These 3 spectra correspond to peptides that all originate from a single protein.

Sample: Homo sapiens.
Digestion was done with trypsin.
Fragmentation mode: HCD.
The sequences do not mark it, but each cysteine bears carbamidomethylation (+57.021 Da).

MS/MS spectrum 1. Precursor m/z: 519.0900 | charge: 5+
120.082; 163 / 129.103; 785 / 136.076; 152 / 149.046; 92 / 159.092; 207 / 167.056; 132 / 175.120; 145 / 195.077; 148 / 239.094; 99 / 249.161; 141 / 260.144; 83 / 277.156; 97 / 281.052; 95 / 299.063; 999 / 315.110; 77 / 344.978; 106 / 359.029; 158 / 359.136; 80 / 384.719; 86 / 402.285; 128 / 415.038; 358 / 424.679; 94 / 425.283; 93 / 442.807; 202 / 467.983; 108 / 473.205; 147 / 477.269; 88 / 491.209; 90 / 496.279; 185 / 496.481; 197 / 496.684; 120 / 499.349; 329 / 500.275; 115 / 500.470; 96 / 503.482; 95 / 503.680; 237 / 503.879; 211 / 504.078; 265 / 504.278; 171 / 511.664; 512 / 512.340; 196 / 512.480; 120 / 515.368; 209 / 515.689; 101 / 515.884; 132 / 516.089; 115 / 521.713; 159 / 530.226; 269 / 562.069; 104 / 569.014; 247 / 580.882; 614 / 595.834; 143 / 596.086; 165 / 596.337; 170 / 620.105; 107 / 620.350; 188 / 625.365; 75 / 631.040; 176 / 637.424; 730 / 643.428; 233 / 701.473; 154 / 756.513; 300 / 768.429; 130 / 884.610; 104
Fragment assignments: imm. Y 136.076, imm. W 159.092, y(1) 175.120, b(2)-NH3 195.077, int LY-CO 249.161, int MK 260.144, int LY 277.156, int WGD 359.136, y(3) 402.285, y(10)(3+) 425.283, y(7)(2+) 442.807, y(11)(3+) 467.983, y(20)(5+) 496.279, y(20)(5+)+i 496.481, y(20)(5+)+2i 496.684, y(8)(2+) 499.349, y(12)(3+) 511.664, y(4) 515.368, precursor-NH3(5+) 515.689, b(9)-NH3(2+) 521.713, b(9)(2+) 530.226, y(14)(3+) 569.014, y(9)(2+) 580.882, y(15)(3+) 631.040, y(10)(2+) 637.424, y(5) 643.428, y(11)(2+) 701.473, y(6) 756.513, y(7) 884.610
Interpretation: NPHHSQWGDMKLYLKLQIVKR
Estimated confidence: secure

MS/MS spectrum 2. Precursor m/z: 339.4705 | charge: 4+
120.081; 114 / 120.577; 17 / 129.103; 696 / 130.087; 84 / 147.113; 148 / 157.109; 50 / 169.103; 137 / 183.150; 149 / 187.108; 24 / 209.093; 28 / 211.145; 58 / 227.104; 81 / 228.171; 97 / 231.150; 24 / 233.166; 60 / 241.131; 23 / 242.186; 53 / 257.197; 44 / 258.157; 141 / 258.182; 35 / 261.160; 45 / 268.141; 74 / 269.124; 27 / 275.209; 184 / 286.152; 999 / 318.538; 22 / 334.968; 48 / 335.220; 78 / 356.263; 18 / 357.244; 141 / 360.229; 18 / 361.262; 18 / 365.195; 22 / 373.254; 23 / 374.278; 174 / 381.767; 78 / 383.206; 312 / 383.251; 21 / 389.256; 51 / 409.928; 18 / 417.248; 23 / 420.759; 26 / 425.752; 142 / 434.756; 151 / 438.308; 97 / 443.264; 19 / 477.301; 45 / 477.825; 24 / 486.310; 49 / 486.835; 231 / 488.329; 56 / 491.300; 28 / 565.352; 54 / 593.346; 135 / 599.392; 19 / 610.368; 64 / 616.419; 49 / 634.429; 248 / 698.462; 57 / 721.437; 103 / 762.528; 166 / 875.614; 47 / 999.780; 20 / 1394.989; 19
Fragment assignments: imm. F 120.081, y(1)-H2O 129.103, y(1)-NH3 130.087, y(1) 147.113, int PL-CO 183.150, int EP-H2O 209.093, int PL 211.145, int EP 227.104, int VK 228.171, int FI-CO 233.166, int LK 242.186, y(2)-H2O 257.197, a(2) 258.157, y(2)-NH3 258.182, int FI 261.160, b(2)-H2O 268.141, b(2)-NH3 269.124, y(2) 275.209, b(2) 286.152, precursor-H2O(4+) 334.968, precursor-H2O(4+)+i 335.220, y(9)(3+) 357.244, int FIV 360.229, b(3)-H2O 365.195, y(6)-NH3(2+) 373.254, y(3) 374.278, y(6)(2+) 381.767, b(3) 383.206, int LKF 389.256, b(7)-H2O(2+) 425.752, b(7)(2+) 434.756, y(7)(2+) 438.308, int PLKF 486.310, y(8)(2+) 486.835, int KFIV 488.329, b(8)(2+) 491.300, a(5) 565.352, b(5) 593.346, int PLKFI 599.392, y(5) 634.429, int PLKFIV 698.462, b(6) 721.437, y(6) 762.528, y(7) 875.614
Interpretation: REPPLKFIVKK
Estimated confidence: secure

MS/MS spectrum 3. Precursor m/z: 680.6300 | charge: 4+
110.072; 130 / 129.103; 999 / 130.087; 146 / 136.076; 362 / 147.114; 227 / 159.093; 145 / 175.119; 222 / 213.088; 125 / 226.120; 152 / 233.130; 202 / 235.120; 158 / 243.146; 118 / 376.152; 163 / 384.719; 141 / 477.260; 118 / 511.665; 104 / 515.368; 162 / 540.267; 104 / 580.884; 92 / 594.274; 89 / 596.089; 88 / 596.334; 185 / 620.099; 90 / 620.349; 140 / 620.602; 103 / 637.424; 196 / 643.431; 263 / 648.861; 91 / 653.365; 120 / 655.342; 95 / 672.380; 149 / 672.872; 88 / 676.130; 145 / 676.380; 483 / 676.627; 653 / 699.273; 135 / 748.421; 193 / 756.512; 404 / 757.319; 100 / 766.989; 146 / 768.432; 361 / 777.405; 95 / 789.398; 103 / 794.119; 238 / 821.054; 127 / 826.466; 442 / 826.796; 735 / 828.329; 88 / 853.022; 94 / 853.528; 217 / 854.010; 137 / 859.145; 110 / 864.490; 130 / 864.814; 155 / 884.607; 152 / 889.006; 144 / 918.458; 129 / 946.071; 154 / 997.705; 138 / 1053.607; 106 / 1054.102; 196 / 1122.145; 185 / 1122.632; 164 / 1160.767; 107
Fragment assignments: imm. H 110.072, imm. Y 136.076, imm. W 159.093, y(1) 175.119, b(2)-NH3 226.120, int PH 235.120, b(2) 243.146, b(4) 477.260, y(12)(3+) 511.665, y(4) 515.368, y(9)(2+) 580.884, b(10)(2+) 594.274, y(20)(4+) 620.099, y(20)(4+)+i 620.349, y(20)(4+)+2i 620.602, y(10)(2+) 637.424, y(5) 643.431, b(16)(3+) 655.342, precursor-H2O(4+) 676.130, precursor-NH3(4+) 676.380, precursor-NH3(4+)+i 676.627, y(18)(3+) 748.421, y(6) 756.512, y(12)(2+) 766.989, y(19)(3+) 794.119, y(20)(3+) 826.466, y(20)(3+)+i 826.796, y(14)(2+) 853.022, y(21)(3+) 864.490, y(7) 884.607, b(15)(2+) 918.458, y(15)(2+) 946.071, y(8) 997.705, y(17)(2+) 1053.607, y(17)(2+)+i 1054.102, y(18)(2+) 1122.145, y(9) 1160.767
Interpretation: KNPHHSQWGDMKLYLKLQIVKR
Estimated confidence: secure

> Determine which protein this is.
DNA repair protein complementing XP-A cells (XPA, P23025).

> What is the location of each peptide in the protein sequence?
REPPLKFIVKK (158-168), KNPHHSQWGDMKLYLKLQIVKR (168-189), NPHHSQWGDMKLYLKLQIVKR (169-189).

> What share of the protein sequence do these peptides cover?
Residue count: 32 covered of 273 total (12%).